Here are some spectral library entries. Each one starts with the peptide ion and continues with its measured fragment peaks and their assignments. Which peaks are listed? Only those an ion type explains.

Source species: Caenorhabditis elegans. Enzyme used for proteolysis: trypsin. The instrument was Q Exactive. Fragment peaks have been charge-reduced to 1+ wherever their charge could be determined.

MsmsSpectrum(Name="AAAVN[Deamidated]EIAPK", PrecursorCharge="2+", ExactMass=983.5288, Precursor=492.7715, msms={
    143.08: (87, "b2"),
    147.11: (17, "y1"),
    214.12: (59, "b3"),
    226.15: (7, "y2-H2O"),
    244.17: (58, "y2"),
    315.20: (19, "y3"),
    358.16: (5, "int(N[Deamidated]EI)"),
    386.22: (4, "y7++"),
    428.29: (12, "y4"),
    429.20: (11, "int(N[Deamidated]EIA)"),
    557.33: (13, "y5"),
    672.36: (100, "y6"),
    771.42: (37, "y7"),
    842.46: (37, "y8")
})
Posterior probability: 99%

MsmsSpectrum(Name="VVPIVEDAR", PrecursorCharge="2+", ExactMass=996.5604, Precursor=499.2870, msms={
    171.15: (34, "a2"),
    175.12: (18, "y1"),
    246.16: (48, "y2"),
    490.23: (6, "y4"),
    589.29: (80, "y5"),
    702.38: (28, "y6"),
    799.43: (100, "y7")
})
Posterior probability: 99%